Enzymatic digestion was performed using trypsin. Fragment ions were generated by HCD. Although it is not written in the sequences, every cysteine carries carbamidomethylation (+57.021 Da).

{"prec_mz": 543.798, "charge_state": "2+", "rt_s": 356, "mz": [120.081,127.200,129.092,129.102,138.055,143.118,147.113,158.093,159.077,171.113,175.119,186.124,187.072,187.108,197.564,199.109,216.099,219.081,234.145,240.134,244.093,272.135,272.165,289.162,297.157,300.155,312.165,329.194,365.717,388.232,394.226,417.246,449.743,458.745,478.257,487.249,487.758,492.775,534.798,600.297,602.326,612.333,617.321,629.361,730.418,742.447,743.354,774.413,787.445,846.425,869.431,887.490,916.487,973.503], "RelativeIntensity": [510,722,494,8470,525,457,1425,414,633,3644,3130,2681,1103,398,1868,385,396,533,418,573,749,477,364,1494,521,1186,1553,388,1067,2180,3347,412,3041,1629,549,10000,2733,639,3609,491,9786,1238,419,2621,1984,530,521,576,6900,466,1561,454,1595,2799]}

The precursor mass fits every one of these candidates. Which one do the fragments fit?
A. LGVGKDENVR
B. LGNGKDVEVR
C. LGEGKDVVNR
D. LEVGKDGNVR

Answer: C, LGEGKDVVNR. Count the b and y ions that match: 7 for A, 7 for B, 15 for C and 4 for D.

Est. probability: 0.99
Marked peaks:
  143.118 a2
  158.093 y1-NH3
  159.077 int. GE-CO
  171.113 b2
  175.119 y1
  186.124 int. GK
  187.072 int. GE
  244.093 int. GEG
  272.135 y2-NH3
  272.165 a3
  289.162 y2
  300.155 b3
  365.717 y6++
  388.232 y3
  394.226 y7++
  449.743 y8-H2O++
  458.745 y8++
  478.257 y9-H2O++
  487.249 y9++
  534.798 precursor-H2O++
  600.297 b6
  602.326 y5
  730.418 y6
  787.445 y7
  916.487 y8
  973.503 y9